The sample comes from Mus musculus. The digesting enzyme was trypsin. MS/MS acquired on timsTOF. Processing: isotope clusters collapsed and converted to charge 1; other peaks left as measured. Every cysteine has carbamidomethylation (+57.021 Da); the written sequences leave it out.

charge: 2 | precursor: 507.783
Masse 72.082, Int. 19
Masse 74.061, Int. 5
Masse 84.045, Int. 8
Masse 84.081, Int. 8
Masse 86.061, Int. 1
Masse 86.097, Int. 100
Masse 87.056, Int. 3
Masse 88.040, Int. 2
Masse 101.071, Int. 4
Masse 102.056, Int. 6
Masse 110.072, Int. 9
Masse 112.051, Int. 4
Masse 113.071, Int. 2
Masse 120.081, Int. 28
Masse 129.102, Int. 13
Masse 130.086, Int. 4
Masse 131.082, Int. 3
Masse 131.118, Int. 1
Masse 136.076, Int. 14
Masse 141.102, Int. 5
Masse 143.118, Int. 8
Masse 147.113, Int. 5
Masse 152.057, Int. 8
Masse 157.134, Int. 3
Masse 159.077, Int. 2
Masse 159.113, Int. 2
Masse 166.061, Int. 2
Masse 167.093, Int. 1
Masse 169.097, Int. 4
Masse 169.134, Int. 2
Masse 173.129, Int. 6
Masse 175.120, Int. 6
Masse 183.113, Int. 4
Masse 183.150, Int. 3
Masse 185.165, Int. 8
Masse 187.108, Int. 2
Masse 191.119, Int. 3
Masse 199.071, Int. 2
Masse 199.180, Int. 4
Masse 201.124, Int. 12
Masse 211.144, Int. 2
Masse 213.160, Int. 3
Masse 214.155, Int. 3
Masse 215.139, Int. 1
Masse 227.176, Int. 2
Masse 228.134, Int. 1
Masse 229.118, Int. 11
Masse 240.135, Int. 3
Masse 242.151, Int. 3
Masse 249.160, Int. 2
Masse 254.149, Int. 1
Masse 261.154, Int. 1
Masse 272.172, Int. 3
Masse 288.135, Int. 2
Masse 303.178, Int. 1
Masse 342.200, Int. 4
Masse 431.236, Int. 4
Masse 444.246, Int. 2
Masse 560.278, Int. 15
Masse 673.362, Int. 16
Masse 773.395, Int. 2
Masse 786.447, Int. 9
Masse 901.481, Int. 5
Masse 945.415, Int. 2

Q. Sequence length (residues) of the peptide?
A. Peptide length = 8 residues.

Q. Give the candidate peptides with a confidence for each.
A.
1. LDILEQQR, probability 0.99

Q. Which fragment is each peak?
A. 84.045: E-H2O immonium, 86.097: L/I immonium, 88.040: D immonium, 101.071: Q immonium, 102.056: E immonium, 175.120: y1, 199.180: int. IL-CO, 201.124: a2, 227.176: int. IL, 229.118: b2, 303.178: y2, 342.200: b3, 431.236: y3, 560.278: y4, 673.362: y5, 786.447: y6, 901.481: y7

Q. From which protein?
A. Rab effector Noc2 (Rph3al, Q768S4), residues 65 to 72.